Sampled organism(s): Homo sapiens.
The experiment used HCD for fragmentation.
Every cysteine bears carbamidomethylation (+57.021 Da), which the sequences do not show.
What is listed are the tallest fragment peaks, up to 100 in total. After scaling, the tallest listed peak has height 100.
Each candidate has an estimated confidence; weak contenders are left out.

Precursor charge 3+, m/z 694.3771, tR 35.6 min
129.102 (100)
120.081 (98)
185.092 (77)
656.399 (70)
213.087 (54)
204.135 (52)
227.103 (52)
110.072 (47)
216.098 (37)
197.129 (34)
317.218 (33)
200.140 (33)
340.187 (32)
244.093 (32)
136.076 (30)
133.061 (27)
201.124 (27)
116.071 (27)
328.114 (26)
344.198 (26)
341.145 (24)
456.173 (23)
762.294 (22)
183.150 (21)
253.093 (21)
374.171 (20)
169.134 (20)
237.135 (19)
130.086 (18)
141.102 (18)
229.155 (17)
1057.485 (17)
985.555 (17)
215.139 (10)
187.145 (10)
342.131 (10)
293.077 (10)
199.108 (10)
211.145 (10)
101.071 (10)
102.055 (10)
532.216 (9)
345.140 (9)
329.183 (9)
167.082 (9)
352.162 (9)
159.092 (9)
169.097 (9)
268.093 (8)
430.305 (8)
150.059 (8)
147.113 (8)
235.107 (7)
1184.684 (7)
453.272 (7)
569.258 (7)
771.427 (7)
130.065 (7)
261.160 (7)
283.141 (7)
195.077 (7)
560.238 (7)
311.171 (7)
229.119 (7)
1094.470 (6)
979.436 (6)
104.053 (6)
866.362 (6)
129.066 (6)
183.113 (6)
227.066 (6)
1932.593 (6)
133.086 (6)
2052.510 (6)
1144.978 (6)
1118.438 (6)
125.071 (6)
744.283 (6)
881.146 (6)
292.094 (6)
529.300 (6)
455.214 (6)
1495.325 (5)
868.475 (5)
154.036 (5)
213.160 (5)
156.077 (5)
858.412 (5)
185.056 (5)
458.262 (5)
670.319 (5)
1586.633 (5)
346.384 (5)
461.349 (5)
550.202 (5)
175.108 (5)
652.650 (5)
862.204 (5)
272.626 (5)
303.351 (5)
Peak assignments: 147.113 [y1 +K]; 204.135 [y2 +G]; 317.218 [y3 +L]; 430.305 [y4 +L]; 656.399 [y6 +PE]; 771.427 [y7 +D]; 985.555 [y9 +TI]; 1184.684 [y11 +AK]; 213.087 [b2 +DP]; 328.114 [b3 +D]; 456.173 [b4 +Q]; 569.258 [b5 +I]; 129.102 [y1-18]; 130.086 [y1-17]; 195.077 [b2-18]; 185.092 [a2]; 311.171 [int ITN-18]; 329.183 [int ITN]; 340.187 [int PEL]; 341.145 [int PDQ]; 342.131 [int DPE]; 453.272 [int PELL]; 455.214 [int IDPE]; 458.262 [int KTID]; 101.071 [immonium Q]; 102.055 [immonium E]
Proposed sequence: DPDQITNIAKTIDPELLGK
Certainty: confident, 99%
Not ruled out: none
Calculated monoisotopic mass: 2080.1052 Da; Explained intensity: 39%; Organism: Homo sapiens; Measured neutral mass: 2080.109 Da